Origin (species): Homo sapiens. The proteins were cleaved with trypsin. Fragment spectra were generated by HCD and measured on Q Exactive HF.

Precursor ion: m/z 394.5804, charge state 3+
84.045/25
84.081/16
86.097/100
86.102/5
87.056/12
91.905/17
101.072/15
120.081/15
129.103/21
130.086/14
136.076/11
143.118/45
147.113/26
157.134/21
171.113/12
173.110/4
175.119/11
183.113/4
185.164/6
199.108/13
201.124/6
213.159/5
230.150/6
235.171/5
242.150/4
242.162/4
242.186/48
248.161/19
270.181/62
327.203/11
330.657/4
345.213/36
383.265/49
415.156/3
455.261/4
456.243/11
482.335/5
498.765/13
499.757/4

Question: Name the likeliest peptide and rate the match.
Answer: (cam)-LVIVNLQPTK
Posterior probability: 0.90
Other possibilities: none

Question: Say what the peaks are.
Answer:
* 84.045 = imm. Q-NH3
* 84.081 = imm. K-NH3
* 86.097 = imm. L/I
* 87.056 = imm. N
* 101.072 = imm. Q
* 129.103 = y1-H2O
* 130.086 = y1-NH3
* 143.118 = a1
* 147.113 = y1
* 171.113 = b1
* 173.110 = y3++
* 185.164 = int. VI-CO
* 199.108 = int. PT
* 213.159 = int. VI
* 230.150 = y2-H2O
* 242.150 = int. LQ
* 242.186 = a2
* 248.161 = y2
* 270.181 = b2
* 327.203 = y3-H2O
* 345.213 = y3
* 383.265 = b3
* 455.261 = y4-H2O
* 456.243 = y4-NH3
* 482.335 = b4